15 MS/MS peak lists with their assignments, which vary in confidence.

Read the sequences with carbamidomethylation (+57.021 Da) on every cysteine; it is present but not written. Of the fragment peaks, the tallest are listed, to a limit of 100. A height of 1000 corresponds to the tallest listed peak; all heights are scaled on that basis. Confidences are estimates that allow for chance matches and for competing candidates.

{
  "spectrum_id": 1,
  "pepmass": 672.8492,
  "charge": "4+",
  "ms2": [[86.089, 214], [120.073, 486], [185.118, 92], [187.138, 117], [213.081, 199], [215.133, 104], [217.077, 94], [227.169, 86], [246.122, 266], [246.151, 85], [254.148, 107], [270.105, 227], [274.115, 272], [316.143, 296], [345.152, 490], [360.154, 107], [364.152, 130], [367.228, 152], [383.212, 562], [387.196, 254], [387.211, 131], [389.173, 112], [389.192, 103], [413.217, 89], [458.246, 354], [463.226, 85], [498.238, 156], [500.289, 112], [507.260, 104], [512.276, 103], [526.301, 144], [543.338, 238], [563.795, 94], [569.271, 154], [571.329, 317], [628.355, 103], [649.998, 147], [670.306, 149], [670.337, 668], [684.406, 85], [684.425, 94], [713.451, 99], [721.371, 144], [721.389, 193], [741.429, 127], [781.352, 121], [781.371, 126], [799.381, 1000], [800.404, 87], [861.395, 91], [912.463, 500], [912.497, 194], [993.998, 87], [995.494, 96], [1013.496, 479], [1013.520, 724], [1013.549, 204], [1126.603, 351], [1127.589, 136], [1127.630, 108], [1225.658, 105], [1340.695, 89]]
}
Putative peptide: ALCLLLGPDFFTDVITIETADHAR
Est. probability: 99%
Fragment ions: y2+ (246.151), b3+ (345.152), internal-PDF (360.154), internal-FTD (364.152), y3+ (383.212), b4+ (458.246), y4+ (498.238), internal-LCLL (500.289), y9++ (507.260), a5+ (543.338), y10++ (563.795), y5+ (569.271), b5+ (571.329), y17+++ (649.998), y6+ (670.337), b6+ (684.406), y13++ (721.371), b7+ (741.429), y7-H2O+ (781.352), y7+ (799.381), y8+ (912.463), y18-H2O++ (993.998), y9-H2O+ (995.494), y9+ (1013.496), y10+ (1126.603), y11+ (1225.658), y12+ (1340.695)

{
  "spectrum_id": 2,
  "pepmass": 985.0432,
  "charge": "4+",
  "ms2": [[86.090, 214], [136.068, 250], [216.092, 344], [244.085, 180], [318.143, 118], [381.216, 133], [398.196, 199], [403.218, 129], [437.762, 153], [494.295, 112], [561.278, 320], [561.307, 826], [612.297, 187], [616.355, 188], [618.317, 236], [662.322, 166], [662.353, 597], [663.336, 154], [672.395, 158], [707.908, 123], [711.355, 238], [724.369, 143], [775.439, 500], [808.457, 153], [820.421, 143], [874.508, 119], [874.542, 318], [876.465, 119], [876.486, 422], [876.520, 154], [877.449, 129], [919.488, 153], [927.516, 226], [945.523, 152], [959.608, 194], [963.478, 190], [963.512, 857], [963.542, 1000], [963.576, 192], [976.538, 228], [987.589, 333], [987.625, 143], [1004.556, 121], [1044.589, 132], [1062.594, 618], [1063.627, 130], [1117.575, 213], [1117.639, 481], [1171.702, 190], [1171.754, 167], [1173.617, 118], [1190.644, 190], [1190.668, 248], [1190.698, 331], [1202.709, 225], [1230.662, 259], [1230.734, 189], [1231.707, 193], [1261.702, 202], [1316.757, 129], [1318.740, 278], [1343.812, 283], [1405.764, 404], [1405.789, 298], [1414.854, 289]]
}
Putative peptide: NEPVDRPPVLLIANSQNILATYLSGAQVSTITPTSTR
Est. probability: 90%
Fragment ions: y5+ (561.307), y6+ (662.353), b12++ (672.395), b13++ (707.908), b6+ (711.355), y7+ (775.439), b15++ (808.457), y8+ (876.486), y9-H2O+ (945.523), y9+ (963.512), y10-H2O+ (1044.589), y10+ (1062.594), y11-NH3+ (1173.617), y11+ (1190.644), y12+ (1261.702), y14+ (1405.764)

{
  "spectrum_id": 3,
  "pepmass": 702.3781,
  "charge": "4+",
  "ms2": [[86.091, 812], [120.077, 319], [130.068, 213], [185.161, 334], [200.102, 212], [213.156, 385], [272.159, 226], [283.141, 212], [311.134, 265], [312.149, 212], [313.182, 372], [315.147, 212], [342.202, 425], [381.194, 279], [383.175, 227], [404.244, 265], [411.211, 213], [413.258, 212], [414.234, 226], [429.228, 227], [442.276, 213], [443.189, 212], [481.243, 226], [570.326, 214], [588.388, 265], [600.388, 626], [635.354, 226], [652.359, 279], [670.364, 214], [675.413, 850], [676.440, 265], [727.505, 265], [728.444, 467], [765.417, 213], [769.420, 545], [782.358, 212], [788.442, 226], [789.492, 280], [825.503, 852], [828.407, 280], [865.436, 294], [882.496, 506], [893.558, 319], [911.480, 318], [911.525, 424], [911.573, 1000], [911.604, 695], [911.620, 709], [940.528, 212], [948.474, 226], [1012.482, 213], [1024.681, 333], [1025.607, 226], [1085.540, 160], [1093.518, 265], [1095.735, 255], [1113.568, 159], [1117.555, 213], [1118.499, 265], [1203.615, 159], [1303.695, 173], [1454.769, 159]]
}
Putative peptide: VLEVTEEFGVHLAELTVDPQGALAIR
Est. probability: 60%
Fragment ions: b2+ (213.156), b3+ (342.202), y8++ (413.258), y6+ (600.388), y7+ (728.444), y8+ (825.503), y9+ (940.528), b10-H2O+ (1085.540)

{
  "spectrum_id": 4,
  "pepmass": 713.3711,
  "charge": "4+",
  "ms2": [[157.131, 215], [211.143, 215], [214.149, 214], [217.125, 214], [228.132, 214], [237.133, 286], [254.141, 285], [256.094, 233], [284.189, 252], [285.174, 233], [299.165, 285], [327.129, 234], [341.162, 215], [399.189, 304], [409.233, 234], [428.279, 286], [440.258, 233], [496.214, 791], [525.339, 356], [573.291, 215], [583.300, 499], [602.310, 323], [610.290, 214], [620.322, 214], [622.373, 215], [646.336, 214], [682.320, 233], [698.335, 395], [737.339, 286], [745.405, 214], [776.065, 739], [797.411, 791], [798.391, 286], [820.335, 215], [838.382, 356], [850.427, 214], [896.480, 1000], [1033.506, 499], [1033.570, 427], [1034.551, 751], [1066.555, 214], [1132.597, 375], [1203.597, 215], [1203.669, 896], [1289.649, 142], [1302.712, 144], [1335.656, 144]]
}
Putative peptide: LAVQLPPGEDLNDWVAVHVVDFFNR
Est. probability: 90%
Fragment ions: a2+ (157.131), b5+ (525.339), y14+++ (573.291), y4+ (583.300), y10++ (602.310), y5+ (698.335), y20+++ (776.065), y6+ (797.411), y14-H2O++ (850.427), y7+ (896.480), y8+ (1033.506), y9+ (1132.597), y11+ (1302.712)

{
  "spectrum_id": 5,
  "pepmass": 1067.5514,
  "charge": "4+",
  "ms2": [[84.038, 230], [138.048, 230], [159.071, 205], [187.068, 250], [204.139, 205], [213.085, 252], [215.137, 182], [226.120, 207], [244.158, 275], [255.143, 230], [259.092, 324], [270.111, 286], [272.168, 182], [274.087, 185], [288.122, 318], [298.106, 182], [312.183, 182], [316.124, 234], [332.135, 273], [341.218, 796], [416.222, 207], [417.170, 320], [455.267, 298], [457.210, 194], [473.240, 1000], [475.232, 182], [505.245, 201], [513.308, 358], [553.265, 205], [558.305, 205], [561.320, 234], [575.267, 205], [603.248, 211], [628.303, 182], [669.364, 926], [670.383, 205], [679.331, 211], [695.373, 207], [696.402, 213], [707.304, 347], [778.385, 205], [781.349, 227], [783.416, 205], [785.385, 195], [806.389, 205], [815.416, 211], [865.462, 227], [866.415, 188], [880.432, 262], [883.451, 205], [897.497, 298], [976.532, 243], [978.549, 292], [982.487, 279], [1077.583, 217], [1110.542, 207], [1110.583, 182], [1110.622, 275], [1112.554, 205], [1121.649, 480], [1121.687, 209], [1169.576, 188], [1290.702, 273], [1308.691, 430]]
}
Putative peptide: TTEIIHSTLNPTWDQTIIFDEVEIYGEPQTVLQNPPK
Est. probability: 90%
Fragment ions: y3+ (341.218), y4+ (455.267), b5+ (558.305), y10++ (561.320), b6+ (695.373), y6+ (696.402), y14-H2O++ (783.416), b8+ (883.451), b10+ (1110.583), y10+ (1121.649), b12+ (1308.691)

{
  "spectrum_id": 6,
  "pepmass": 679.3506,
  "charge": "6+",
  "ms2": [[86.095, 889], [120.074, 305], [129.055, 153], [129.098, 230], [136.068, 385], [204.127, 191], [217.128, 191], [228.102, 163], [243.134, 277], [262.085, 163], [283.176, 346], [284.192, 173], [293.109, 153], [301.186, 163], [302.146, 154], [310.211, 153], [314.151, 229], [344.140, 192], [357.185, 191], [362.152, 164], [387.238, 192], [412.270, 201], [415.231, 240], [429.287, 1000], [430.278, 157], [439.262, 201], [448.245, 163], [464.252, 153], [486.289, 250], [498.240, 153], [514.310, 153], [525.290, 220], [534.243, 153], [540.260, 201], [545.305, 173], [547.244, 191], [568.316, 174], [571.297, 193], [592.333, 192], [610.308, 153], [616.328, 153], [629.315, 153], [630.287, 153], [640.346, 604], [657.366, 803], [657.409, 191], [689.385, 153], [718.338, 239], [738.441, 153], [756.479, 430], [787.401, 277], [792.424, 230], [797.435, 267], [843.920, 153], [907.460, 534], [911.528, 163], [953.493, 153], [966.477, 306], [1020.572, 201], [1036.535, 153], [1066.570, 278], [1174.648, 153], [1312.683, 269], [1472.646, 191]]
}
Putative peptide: KNPFGLVPVLENSQGQLIYESAITCEYLDEAYPGKK
Est. probability: 60%
Fragment ions: immonium L/I (86.095), internal-PGK (283.176), y4+ (429.287), b6-NH3+ (640.346), b6+ (657.366), b13-H2O++ (689.385), b7-H2O+ (738.441), y7+ (792.424), y14++ (843.920), y8+ (907.460), y12+ (1472.646)

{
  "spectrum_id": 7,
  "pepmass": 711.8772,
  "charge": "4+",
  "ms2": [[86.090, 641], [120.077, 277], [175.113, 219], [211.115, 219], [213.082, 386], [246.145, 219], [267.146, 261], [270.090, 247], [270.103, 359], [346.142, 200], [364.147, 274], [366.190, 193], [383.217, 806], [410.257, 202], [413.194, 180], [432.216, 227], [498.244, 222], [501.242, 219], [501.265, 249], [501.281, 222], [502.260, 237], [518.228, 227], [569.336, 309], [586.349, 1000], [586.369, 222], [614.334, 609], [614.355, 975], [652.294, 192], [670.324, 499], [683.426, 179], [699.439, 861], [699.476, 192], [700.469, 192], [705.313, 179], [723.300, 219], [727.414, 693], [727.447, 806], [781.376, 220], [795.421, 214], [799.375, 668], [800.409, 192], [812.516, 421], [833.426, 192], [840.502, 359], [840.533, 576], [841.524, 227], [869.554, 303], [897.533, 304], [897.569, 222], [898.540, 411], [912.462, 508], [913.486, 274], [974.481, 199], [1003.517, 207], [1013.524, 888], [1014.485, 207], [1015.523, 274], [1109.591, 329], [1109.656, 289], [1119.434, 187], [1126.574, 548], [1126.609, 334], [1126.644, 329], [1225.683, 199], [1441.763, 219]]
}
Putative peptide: RALCLLLGPDFFTDVITIETADHAR
Est. probability: 90%
Fragment ions: y3-NH3+ (366.190), y3+ (383.217), y4+ (498.244), b4+ (501.265), a5+ (586.349), b5+ (614.334), y6+ (670.324), a6+ (699.439), internal-PDFFTD (723.300), b6+ (727.414), y7+ (799.375), a7+ (812.516), b7+ (840.502), b8+ (897.533), y8+ (912.462), y17++ (974.481), y10+ (1126.574)

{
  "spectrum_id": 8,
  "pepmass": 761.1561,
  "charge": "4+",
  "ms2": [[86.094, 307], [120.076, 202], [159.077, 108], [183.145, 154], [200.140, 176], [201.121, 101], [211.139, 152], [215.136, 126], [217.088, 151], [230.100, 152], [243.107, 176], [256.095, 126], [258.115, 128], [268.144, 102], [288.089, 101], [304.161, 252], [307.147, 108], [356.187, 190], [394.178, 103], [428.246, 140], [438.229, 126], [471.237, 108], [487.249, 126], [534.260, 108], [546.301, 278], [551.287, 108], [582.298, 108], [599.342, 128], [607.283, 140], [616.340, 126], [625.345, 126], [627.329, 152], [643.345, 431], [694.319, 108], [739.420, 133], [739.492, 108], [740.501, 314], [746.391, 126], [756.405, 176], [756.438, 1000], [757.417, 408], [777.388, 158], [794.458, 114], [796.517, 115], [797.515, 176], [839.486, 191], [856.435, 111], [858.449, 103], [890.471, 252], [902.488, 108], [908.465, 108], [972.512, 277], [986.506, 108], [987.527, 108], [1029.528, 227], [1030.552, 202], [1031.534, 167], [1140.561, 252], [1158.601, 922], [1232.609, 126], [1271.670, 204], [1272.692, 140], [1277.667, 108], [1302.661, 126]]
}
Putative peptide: KADLNTITESSAALQNLIEGSEPILEER
Est. probability: 90%
Fragment ions: immonium L/I (86.094), b2+ (200.140), y2+ (304.161), b4+ (428.246), y4+ (546.301), b6-H2O+ (625.345), y11-H2O++ (627.329), b6+ (643.345), b7+ (756.438), y8+ (972.512), b9+ (986.506), y9+ (1029.528), y10-H2O+ (1140.561), y11+ (1271.670), b13+ (1302.661)

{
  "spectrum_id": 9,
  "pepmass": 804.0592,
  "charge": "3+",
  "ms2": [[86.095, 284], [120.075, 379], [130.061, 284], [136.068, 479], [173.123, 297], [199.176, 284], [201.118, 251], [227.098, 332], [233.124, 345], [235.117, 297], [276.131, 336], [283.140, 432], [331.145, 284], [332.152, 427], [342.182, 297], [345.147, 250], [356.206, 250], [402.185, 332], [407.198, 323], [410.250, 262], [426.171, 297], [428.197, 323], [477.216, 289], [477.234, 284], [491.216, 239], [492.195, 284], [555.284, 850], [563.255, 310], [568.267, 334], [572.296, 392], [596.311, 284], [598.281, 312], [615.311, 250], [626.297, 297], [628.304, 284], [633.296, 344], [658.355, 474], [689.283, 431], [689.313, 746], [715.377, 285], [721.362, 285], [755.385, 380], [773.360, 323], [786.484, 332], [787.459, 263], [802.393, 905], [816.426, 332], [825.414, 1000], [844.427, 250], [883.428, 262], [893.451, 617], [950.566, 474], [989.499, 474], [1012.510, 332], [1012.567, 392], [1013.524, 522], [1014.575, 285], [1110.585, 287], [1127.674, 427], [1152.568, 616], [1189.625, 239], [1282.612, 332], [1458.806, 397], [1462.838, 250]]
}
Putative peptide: TVYFDFQVGDEPPILPDMGNR
Est. probability: 90%
Fragment ions: immonium L/I (86.095), y4+ (477.216), y10++ (555.284), b5+ (626.297), y6+ (689.313), y14++ (755.385), b6+ (773.360), y7+ (802.393), y9+ (1012.510)

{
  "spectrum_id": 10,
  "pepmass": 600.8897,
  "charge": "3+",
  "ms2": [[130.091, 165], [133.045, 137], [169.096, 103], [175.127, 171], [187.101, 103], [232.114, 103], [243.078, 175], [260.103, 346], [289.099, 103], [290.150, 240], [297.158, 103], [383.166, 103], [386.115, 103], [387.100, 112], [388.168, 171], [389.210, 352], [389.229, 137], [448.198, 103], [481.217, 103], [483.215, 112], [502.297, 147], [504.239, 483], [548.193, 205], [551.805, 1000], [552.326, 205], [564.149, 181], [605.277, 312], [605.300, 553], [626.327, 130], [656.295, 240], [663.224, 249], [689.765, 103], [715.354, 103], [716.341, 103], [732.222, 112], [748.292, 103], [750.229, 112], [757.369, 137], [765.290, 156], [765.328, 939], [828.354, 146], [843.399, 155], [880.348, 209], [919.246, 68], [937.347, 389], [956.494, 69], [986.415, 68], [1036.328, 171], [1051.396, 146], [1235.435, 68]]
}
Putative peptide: VCQCDSNGDCTDVDR
Est. probability: 99%
Fragment ions: a2+ (232.114), b2+ (260.103), internal-CQ (289.099), y2+ (290.150), y6++ (383.166), b3+ (388.168), y3+ (389.210), y4+ (504.239), b4+ (548.193), y5+ (605.300), b5+ (663.224), y6-NH3+ (748.292), y6+ (765.328), y7+ (880.348), b9+ (1036.328), y9+ (1051.396), y11-H2O+ (1235.435)

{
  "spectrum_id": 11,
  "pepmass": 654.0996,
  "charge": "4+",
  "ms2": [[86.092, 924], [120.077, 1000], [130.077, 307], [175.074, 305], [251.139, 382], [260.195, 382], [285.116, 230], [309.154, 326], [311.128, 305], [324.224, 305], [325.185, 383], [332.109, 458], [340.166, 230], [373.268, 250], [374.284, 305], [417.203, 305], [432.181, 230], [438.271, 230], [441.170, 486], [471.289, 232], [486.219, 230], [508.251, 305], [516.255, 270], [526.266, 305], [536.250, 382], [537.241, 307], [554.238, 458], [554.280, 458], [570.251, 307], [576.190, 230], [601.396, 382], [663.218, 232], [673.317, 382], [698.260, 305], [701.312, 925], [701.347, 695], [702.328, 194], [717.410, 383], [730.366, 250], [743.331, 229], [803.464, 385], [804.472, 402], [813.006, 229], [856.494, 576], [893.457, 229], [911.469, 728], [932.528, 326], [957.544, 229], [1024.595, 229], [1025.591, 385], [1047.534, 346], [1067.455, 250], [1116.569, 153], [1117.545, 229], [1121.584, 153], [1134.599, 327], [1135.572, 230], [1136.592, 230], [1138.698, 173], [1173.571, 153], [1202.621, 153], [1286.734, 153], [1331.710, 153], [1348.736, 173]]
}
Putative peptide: HTDSLFPILLQTLSDESDEVILK
Est. probability: 90%
Fragment ions: y2+ (260.195), internal-SDE (332.109), internal-TDSL (417.203), b4+ (441.170), b5-H2O+ (536.250), y5+ (601.396), b6+ (701.312), y13-NH3++ (730.366), y7+ (803.464), b8-H2O+ (893.457), b8+ (911.469), y9+ (1047.534), y10-H2O+ (1116.569), y10-NH3+ (1117.545), b12-H2O+ (1348.736)

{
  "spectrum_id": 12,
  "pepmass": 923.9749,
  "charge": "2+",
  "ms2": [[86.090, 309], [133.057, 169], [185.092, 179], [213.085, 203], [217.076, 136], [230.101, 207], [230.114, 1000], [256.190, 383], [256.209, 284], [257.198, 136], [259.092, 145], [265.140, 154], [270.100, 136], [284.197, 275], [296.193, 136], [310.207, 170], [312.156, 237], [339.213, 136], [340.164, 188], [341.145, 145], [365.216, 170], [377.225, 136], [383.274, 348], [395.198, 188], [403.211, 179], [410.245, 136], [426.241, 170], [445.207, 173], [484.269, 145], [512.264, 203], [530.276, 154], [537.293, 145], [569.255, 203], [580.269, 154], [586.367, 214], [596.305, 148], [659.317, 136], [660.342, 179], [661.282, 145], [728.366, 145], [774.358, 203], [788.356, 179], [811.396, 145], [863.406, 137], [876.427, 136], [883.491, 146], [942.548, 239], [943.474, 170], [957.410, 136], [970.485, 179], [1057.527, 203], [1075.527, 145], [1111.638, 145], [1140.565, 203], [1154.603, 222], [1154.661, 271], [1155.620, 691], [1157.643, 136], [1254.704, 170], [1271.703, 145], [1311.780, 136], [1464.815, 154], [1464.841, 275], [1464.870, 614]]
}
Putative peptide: TLSEVEESISTLISQPN
Est. probability: 90%
Fragment ions: y2-NH3+ (213.085), y2+ (230.114), y3-NH3+ (341.145), y4+ (445.207), b5-H2O+ (512.264), b5+ (530.276), b6+ (659.317), b7+ (788.356), b9-H2O+ (970.485), b10+ (1075.527)

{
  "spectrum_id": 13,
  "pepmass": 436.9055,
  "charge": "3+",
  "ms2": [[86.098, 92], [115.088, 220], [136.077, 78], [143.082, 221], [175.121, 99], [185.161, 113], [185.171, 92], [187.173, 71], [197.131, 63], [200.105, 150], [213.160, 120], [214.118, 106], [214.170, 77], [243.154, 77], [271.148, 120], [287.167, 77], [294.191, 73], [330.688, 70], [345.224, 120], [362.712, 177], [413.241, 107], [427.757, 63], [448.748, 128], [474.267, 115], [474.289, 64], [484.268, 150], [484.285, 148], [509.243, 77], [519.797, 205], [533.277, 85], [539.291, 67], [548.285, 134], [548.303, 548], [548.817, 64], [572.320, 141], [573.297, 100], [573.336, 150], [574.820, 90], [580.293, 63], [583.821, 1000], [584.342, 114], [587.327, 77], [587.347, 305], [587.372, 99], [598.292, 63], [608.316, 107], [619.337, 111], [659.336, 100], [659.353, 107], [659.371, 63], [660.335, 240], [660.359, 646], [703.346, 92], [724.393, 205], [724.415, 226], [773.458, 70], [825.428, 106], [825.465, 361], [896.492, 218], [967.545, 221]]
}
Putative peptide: AAAGAAATHLEVAR
Est. probability: 99%
Fragment ions: immonium L/I (86.098), a2+ (115.088), b2+ (143.082), y1+ (175.121), internal-AAG (200.105), b3+ (214.118), y3+ (345.224), y6++ (362.712), internal-LEVA (413.241), y8++ (448.748), y4+ (474.267), y9++ (484.268), y10++ (519.797), y11-H2O++ (539.291), y11++ (548.303), y12-H2O++ (574.820), y12++ (583.821), y5+ (587.347), y13++ (619.337), y6+ (724.415), y7+ (825.465), y8+ (896.492), y9+ (967.545)

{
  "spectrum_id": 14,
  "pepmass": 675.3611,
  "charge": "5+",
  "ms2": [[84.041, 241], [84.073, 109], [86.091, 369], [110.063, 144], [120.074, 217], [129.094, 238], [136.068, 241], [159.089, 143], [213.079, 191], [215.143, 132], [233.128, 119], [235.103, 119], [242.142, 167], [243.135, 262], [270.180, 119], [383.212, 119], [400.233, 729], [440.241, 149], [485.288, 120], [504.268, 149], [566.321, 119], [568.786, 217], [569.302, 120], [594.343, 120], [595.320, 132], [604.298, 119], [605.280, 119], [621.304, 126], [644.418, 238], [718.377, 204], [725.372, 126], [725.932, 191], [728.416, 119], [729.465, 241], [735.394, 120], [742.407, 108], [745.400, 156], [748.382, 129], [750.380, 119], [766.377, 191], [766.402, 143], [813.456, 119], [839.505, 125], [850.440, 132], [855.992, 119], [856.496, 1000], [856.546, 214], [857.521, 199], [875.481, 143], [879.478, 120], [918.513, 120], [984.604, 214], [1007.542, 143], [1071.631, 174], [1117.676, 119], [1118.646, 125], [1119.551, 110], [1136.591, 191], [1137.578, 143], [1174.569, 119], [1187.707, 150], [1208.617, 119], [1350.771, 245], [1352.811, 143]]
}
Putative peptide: GVLETFSGTETNKIWPYVYAFLQTKVPQR
Est. probability: 60%
Fragment ions: immonium W (159.089), b3+ (270.180), y3+ (400.233), y8++ (485.288), y10++ (594.343), y7+ (856.496), y10+ (1187.707), y11+ (1350.771)

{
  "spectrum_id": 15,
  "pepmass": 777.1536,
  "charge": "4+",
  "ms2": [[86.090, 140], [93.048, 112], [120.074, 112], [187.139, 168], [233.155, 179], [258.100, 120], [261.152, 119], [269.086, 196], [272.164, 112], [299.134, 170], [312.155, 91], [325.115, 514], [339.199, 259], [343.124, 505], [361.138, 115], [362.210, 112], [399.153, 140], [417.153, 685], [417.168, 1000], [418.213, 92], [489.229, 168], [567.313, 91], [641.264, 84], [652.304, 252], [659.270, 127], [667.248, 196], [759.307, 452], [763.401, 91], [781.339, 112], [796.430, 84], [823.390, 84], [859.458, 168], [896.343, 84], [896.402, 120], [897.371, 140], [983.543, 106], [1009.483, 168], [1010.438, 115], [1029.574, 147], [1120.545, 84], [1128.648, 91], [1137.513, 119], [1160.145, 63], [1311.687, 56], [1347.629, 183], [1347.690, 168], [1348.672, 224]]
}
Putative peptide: LFTSPAGQGLGVLEQFIPLQLDEYGCPR
Est. probability: 60%
Fragment ions: b3+ (362.210), y4+ (489.229), y5+ (652.304), y6+ (781.339), y9+ (1137.513), y11+ (1347.629)

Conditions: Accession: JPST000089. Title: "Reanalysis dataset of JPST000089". Organism: Homo sapiens. Peptides were identified with three search engines combined by a search-engine-independent score at 1% false discovery rate. Runs appear to be repeated analyses of one cell line without experimental groups. Proteolytic enzyme: trypsin. Instrument of acquisition: TripleTOF 5600.